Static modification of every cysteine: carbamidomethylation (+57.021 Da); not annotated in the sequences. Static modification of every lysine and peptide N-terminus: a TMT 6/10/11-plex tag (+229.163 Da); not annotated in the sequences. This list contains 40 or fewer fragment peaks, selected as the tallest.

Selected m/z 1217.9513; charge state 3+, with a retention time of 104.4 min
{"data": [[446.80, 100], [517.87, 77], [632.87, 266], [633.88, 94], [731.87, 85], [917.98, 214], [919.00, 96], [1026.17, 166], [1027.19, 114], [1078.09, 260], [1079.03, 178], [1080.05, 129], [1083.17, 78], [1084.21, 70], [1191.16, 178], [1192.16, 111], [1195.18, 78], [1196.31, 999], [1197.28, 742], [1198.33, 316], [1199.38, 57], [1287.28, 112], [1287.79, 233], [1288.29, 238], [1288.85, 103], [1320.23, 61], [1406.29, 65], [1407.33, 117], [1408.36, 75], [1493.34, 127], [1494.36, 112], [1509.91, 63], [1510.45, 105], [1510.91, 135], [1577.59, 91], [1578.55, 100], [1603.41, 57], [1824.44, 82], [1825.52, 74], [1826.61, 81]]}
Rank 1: ILVQDDLGLPNGLTFDAFSSQLCWVDAGTNR
Confidence: confident
Next best: none found
Elemental formula: C159[13C]4H252N41[15N]O51S
Monoisotopic mass: 3650.8242 Da
Mass error: +2.2 ppm
Share of listed intensity explained: 75%
Cleavages seen: 14 of 30
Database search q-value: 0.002
Order taken from the database: I1-L7, P10-N11, G12-L13, T14-F18, S20-Q21, G28-R31
Assigned peaks:
* 446.80 = y4
* 517.87 = y5
* 632.87 = y6
* 633.88 = y6 isotope
* 731.87 = y7
* 917.98 = y8
* 919.00 = y8 isotope
* 1026.17 = b7
* 1027.19 = b7 isotope
* 1078.09 = y9
* 1079.03 = y9 isotope
* 1083.17 = b8
* 1191.16 = y10
* 1192.16 = y10 isotope
* 1196.31 = b9
* 1197.28 = b9 isotope
* 1287.79 = b22++
* 1406.29 = y12
* 1407.33 = b11
* 1408.36 = b11 isotope
* 1493.34 = y13
* 1494.36 = y13 isotope
* 1510.45 = b25++
* 1577.59 = b13
* 1578.55 = b13 isotope
* 1603.41 = b27++

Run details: This one is from Homo sapiens. The digesting enzyme was trypsin. The mass spectrometer used was Orbitrap Fusion, with CID as the fragmentation method. Fragments were measured at unit resolution, so match them within 0.5 m/z.